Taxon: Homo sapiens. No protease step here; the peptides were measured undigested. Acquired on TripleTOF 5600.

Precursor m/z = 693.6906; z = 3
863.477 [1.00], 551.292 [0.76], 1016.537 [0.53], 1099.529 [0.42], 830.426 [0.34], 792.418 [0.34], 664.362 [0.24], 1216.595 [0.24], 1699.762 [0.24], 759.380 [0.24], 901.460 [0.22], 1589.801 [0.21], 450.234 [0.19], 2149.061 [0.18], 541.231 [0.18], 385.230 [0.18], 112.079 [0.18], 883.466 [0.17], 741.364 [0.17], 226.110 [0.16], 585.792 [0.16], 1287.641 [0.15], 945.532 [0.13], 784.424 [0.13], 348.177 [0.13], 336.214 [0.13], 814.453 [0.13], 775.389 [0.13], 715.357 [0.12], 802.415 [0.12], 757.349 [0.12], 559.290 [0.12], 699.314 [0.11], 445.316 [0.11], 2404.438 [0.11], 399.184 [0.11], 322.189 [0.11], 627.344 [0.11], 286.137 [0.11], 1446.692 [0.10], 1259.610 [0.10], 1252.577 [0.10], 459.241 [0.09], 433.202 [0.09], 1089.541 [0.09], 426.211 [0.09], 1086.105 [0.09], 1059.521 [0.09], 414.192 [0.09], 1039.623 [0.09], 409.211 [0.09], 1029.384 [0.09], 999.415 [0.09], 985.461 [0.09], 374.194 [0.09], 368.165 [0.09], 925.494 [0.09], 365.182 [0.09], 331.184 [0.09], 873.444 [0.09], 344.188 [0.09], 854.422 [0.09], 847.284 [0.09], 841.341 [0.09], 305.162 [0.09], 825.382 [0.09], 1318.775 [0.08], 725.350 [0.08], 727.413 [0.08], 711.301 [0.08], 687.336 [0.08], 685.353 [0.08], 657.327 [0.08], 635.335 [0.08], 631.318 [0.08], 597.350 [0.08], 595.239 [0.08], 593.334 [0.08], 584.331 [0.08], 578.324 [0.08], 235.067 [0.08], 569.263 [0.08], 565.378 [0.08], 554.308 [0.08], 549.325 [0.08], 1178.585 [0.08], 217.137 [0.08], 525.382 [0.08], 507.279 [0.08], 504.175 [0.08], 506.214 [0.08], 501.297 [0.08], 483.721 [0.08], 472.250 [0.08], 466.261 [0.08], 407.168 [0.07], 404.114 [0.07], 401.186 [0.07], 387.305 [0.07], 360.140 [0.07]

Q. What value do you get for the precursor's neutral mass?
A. With 1.00728 as the proton mass, (m/z − 1.00728) × 3 = 2078.050 Da.

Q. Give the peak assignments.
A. 863.48 = y7 | 551.29 = y4 | 1099.53 = b10-H2O | 830.43 = b7 | 792.42 = y6 | 664.36 = y5 | 1216.60 = b11 | 759.38 = b6 | 901.46 = b8 | 1589.80 = y14-H2O | 450.23 = y3 | 385.23 = b3 | 883.47 = b8-H2O | 741.36 = b6-H2O | 1287.64 = b12 | 945.53 = y8-NH3 | 775.39 = y6-NH3 | 802.42 = a7 | 322.19 = y2 | 999.42 = b9-NH3 | 305.16 = y2-NH3 | 635.34 = b12-H2O²⁺ | 1178.59 = y10 | 472.25 = b4

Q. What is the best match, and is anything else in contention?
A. DLRSWTAADTVAQITQRF - firm, 99%

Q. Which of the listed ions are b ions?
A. b3, b4, b6, b7, b8, b11 and b12.

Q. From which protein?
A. HLA class I histocompatibility antigen, alpha chain F (HLA-F, P30511), residues 150 to 167.

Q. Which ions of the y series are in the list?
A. y2, y3, y4, y5, y6, y7 and y10.

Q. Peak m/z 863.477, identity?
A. The annotation at m/z 863.477 is y7, which stands for the last 7 residues (AQITQRF), charge 1+.